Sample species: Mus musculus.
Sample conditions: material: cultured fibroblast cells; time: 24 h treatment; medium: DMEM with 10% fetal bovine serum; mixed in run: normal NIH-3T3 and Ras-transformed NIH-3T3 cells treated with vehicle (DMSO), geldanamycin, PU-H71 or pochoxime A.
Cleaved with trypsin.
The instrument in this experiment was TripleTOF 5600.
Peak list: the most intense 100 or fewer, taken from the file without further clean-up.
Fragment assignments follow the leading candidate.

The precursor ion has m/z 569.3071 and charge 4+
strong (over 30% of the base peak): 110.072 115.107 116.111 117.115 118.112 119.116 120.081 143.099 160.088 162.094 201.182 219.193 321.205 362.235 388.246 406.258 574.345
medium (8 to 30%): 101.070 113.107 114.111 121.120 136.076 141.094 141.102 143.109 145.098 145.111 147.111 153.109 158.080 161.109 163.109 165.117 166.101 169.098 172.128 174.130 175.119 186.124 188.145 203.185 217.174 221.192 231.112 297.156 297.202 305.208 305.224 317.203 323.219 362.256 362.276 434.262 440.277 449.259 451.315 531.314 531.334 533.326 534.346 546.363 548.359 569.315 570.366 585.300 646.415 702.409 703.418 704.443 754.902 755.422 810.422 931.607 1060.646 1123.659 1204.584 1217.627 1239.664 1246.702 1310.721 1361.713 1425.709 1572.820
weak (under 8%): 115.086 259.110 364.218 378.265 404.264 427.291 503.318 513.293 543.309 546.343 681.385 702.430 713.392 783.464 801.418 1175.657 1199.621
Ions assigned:
101.070: imm Q
113.107: reporter
114.111: reporter
115.107: reporter
116.111: reporter
117.115: reporter
118.112: reporter
119.116: reporter
121.120: reporter
378.265: a1
406.258: b1
451.315: y1
503.318: b2
546.363: a3
574.345: b3
702.409: b4
703.418: b4 iso1
1060.646: y7-CH4SO
1239.664: y8
1246.702: y9-CH4SO
1310.721: y9
1425.709: y10
1572.820: y11
Interpretation: [+304.2054]-TPAQFDADELRGAM[+15.9949]K[+304.2054]
How sure: 0.98
Mods: an iTRAQ 8-plex tag on the N-terminus, oxidation on M14 and an iTRAQ 8-plex tag on K15 | Formula: C84[13C]14H160N26[15N]2O31S | Mass error: +2.5 ppm | Cleavages seen: 8 of 14 | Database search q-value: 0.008 | Taxon: Mus musculus | Neutral mass: 2273.199 Da | Residues whose order the peaks leave open: D8-M14